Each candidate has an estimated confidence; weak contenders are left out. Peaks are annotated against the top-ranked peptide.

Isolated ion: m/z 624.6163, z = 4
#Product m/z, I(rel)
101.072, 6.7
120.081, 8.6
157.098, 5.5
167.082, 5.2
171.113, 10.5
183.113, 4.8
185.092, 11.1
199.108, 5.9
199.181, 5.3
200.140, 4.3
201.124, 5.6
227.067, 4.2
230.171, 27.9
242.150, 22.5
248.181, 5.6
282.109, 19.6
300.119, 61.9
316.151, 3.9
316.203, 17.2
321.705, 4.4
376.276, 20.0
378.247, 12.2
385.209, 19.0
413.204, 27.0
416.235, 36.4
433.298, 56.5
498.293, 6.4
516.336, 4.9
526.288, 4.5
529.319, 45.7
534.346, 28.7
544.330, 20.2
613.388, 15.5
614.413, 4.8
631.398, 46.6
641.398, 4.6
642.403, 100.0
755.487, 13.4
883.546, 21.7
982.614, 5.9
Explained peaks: 376.276: y1, 433.298: y2, 534.346: y3, 631.398: y4, 316.203: y4^2+, 416.235: b2, 529.319: b3, 642.403: b4, 755.487: b5, 883.546: b6, 982.614: b7, 516.336: y3-H2O, 613.388: y4-H2O, 614.413: a4, 157.098: internal-PS-CO, 167.082: internal-PS-H2O, 171.113: internal-PT-CO, 185.092: internal-PS, 199.108: internal-PT, 242.150: internal-IQ, 282.109: internal-PSD-H2O, 300.119: internal-PSD, 316.151: internal-SDL, 413.204: internal-LPSD, 526.288: internal-PSDLI, 101.072: imm. Q, 230.171: cleaved tag
Candidate sequences:
  [TMT6plex]-ADIIIQVLPSDLIEDPTGK[TMT6plex], 99%
Formula: C107[13C]8H193N23[15N]2O35; Calculated monoisotopic mass: 2494.4300 Da; Share of listed intensity explained: 86%; Bonds covered: 10 of 18; Observed mass: 2494.436 Da

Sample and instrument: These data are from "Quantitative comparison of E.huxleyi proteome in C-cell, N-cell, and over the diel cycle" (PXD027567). Organism(s): Emiliania huxleyi. Digestion of the proteins employed trypsin. MS2 spectra: HCD, acquired on Q Exactive HF.